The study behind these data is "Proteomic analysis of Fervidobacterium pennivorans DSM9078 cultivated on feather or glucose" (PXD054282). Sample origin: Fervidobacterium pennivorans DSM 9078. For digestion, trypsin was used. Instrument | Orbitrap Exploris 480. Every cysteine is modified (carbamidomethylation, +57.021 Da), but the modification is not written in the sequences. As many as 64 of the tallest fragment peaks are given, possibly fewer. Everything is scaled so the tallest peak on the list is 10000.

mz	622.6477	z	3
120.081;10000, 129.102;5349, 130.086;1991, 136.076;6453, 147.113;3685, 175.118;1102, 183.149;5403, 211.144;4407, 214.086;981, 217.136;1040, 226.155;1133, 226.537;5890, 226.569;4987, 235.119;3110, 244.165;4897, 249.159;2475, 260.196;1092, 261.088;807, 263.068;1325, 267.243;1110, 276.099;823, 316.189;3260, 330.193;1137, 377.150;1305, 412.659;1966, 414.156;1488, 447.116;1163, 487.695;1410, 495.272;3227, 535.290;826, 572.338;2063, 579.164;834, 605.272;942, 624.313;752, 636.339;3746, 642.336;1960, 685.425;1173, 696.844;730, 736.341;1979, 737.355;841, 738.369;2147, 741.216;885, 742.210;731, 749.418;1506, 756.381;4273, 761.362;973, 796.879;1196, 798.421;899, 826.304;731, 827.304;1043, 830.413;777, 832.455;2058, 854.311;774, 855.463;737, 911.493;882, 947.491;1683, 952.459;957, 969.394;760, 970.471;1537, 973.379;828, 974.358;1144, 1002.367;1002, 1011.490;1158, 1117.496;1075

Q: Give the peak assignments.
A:
m/z 120.081: Imm-F
m/z 129.102: y1-18
m/z 130.086: y1-17
m/z 147.113: y1
m/z 235.119: b2
m/z 260.196: y2
m/z 330.193: b3-18
m/z 377.150: internal TM(+15.99)Q
m/z 495.272: b4
m/z 535.290: y4
m/z 572.338: y5-64
m/z 636.339: y5
m/z 642.336: b5
m/z 685.425: y6-64
m/z 738.369: b6-18
m/z 749.418: y6
m/z 756.381: b6
m/z 832.455: y7-64
m/z 855.463: b7
m/z 947.491: y8-64
m/z 952.459: b8-18
m/z 970.471: b8
m/z 1011.490: y8
m/z 1117.496: b9

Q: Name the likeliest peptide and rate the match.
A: HPIFFNVDM(+15.99)ITM(+15.99)QIK
Confidence in the match: 99%

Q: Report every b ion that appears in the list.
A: b2, b4, b5, b6, b7, b8 and b9.